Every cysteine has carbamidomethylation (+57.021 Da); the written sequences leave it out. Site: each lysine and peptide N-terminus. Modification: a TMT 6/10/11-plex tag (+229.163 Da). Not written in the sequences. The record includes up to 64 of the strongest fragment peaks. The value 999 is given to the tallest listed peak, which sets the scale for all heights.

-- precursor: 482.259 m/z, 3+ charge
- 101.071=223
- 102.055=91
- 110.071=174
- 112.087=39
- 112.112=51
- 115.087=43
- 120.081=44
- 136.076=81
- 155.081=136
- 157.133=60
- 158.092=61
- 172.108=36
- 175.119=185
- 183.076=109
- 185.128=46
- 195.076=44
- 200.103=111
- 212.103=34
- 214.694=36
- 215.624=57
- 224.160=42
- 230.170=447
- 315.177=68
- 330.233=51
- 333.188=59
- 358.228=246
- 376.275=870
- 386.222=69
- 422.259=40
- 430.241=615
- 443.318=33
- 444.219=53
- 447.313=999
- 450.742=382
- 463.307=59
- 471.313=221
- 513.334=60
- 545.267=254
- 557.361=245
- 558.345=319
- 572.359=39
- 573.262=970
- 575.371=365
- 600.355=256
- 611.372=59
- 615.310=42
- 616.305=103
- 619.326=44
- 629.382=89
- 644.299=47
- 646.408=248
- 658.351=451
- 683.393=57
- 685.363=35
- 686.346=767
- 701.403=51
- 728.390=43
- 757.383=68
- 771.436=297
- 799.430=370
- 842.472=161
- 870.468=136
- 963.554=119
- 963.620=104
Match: QLETQADPTGR
Match confidence: 0.99
Molecular formula: C57[13C]4H102N17[15N]O22
Calculated mass: 1443.7521 Da
Matched intensity: 27%
Backbone bonds with an ion: 9 of 10
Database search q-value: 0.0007
Protein match: Myeloid differentiation primary response protein MyD88 (MYD88, Q99836)
Position in protein: 63-73
Observed mass: 1443.755 Da
Order not fixed by the main ion series: T9-G10
Fragment matches: [(101.071, "Imm-Q"), (102.055, "Imm-E"), (112.087, "Imm-R-NH3"), (158.092, "y1-NH3"), (175.119, "y1"), (215.624, "y4++"), (230.170, "tag ion"), (315.177, "y3-H2O"), (330.233, "a1"), (333.188, "y3"), (358.228, "b1"), (430.241, "y4"), (443.318, "a2"), (471.313, "b2"), (545.267, "y5"), (572.359, "a3"), (600.355, "b3"), (616.305, "y6"), (683.393, "b4-H2O"), (701.403, "b4")]

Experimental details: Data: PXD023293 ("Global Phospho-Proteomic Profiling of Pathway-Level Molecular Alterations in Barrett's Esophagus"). The biological material was derived from Homo sapiens. Digestion enzyme: trypsin. Acquired on Q Exactive HF-X. Fragment m/z values are singly charged equivalents where a charge could be assigned, and as recorded otherwise.